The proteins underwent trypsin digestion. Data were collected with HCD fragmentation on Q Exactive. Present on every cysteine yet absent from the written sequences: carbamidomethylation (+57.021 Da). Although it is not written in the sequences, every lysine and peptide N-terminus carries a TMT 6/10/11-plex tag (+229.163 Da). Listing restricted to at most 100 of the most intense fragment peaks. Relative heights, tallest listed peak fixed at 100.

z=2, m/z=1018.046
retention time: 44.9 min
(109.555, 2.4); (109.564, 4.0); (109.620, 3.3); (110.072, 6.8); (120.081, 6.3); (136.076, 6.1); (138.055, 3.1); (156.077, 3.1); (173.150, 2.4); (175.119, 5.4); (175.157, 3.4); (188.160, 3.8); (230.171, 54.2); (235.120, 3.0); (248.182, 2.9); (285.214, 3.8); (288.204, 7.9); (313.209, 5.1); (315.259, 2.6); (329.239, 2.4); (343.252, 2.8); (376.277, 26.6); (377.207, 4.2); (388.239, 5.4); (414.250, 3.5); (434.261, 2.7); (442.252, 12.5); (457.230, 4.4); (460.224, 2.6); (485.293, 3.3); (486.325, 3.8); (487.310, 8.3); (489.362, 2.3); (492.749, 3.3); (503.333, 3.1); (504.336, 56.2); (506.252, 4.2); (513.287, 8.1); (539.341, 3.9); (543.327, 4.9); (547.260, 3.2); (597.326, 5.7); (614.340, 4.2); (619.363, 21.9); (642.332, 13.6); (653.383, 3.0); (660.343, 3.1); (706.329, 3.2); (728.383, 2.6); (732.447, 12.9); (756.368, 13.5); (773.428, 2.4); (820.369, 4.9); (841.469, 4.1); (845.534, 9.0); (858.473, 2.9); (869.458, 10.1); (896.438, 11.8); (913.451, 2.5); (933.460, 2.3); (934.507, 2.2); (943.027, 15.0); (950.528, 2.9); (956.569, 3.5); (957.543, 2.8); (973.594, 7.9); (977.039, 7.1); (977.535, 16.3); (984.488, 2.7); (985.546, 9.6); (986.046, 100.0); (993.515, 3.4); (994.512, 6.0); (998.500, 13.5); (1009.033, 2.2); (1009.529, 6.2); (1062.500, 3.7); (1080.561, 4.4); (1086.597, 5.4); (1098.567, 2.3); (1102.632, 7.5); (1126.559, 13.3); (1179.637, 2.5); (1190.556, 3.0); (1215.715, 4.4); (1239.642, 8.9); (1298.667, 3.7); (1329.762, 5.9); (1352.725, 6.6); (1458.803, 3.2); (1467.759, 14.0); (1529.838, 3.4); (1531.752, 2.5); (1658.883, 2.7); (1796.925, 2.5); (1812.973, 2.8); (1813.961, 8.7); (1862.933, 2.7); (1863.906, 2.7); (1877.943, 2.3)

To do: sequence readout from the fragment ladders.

The precursor, m/z 1018.046 with charge state 2+, has neutral mass 2034.077 Da.

From a start of water plus a proton (19.018), the y ions read from the C-terminal end:
y1 376.277: +357.259 = K(+229.16)
y2 504.336: +128.059 = Q
y3 619.363: +115.027 = D
y4 732.447: +113.084 = L/I
y5 845.534: +113.087 = L/I
y6 973.594: +128.060 = Q
y7 1102.632: +129.038 = E
y8 1215.715: +113.083 = L/I
y9 1329.762: +114.047 = N
y10 1458.803: +129.041 = E
y11 1529.838: +71.035 = A
y12 1658.883: +129.045 = E
Step from the final y ion to the whole peptide (MH+): 376.20 = M(+15.99) with the terminal +229.16

b series, N-terminal end first, starting from the mass of a proton (1.007):
b1 377.207: +376.200 = M(+15.99) with the terminal +229.16
b2 506.252: +129.045 = E
b4 706.329: +200.077 = a gap that fits A + E (order open)
b5 820.369: +114.040 = N
b6 933.460: +113.091 = L/I
b7 1062.500: +129.040 = E
b8 1190.556: +128.056 = Q
b? 1531.752: +341.196 = an open gap
The gap from the last b ion to the whole peptide (MH+, less water) is 485.32, which corresponds to a gap that fits K(+229.16) + Q (order open)

Spectrum assigned to M(+15.99)EAENLEQLIDQK (calc. 2034.071 Da). The ladders do not distinguish L from I.

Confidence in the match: 99%
Ions assigned: 376.28 = y1; 504.34 = y2; 619.36 = y3; 732.45 = y4; 845.53 = y5; 973.59 = y6; 1102.63 = y7; 1215.72 = y8; 1329.76 = y9; 1458.80 = y10; 1529.84 = y11; 1658.88 = y12; 377.21 = b1; 506.25 = b2; 706.33 = b4; 820.37 = b5; 933.46 = b6; 1062.50 = b7; 1190.56 = b8; 1531.75 = b11; 486.33 = y2-H2O; 487.31 = y2-NH3; 956.57 = y6-NH3; 442.25 = b2-CH4SO; 513.29 = b3-CH4SO; 642.33 = b4-CH4SO; 869.46 = b6-CH4SO; 998.50 = b7-CH4SO; 1126.56 = b8-CH4SO; 1239.64 = b9-CH4SO; 1352.73 = b10-CH4SO; 1467.76 = b11-CH4SO; 986.05 = precursor-CH4SO++; 1009.03 = precursor-H2O++; 1009.53 = precursor-NH3++; 230.17 = whole tag